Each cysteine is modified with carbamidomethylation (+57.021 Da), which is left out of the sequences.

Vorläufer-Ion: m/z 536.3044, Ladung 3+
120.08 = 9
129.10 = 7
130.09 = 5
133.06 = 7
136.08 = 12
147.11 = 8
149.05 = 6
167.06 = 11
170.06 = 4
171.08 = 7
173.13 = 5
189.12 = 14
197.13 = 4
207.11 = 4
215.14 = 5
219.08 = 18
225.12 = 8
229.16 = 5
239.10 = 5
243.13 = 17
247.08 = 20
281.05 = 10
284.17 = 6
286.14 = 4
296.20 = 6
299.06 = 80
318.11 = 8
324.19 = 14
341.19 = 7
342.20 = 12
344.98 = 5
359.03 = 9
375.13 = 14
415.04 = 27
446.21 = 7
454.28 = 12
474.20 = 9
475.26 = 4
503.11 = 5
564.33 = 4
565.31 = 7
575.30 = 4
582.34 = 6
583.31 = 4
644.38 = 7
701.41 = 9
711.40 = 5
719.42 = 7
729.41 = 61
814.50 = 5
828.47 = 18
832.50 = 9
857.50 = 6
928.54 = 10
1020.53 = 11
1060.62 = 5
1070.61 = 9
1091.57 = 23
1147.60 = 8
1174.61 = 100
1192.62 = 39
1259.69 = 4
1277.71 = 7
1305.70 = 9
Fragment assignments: 189.12 -> y2 +IG | 454.28 -> y14^3 | 247.08 -> b2 +DM | 318.11 -> b3 +A | 375.13 -> b4 +G | 474.20 -> b5 +V | 1020.53 -> b10 | 1091.57 -> b11 +A | 1192.62 -> b12 +T | 1305.70 -> b13 +L | 1174.61 -> b12-18 | 219.08 -> a2 | 446.21 -> a5 | 1277.71 -> a13
First choice: DMAGVLKPHAATLLIG - 99%
PTMs: none; Elemental formula: C72H123N19O20S; Calculated mass: 1605.8912 Da; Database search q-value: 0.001; Taxon: Sordaria macrospora; Peptide ends: one end was not made by the enzyme; Stretches of unproven order: D1-M2, L6-A10, I15-G16

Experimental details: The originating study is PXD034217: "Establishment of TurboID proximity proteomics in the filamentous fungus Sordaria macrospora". The sample comes from Sordaria macrospora. The sample: material: mycelium; medium: Sordaria Westergaard's medium with 50 nM biotin and 40 mg/L arginine; time: 4 days growth; treatment: biotin boost 10 µM, 30 min; extract: biotin affinity purification (Strep-Tactin). Digestion: trypsin. For these measurements the instrument was Q Exactive HF. These are deconvoluted peaks, so an ion of higher charge, the precursor included, can appear at its 1+ m/z.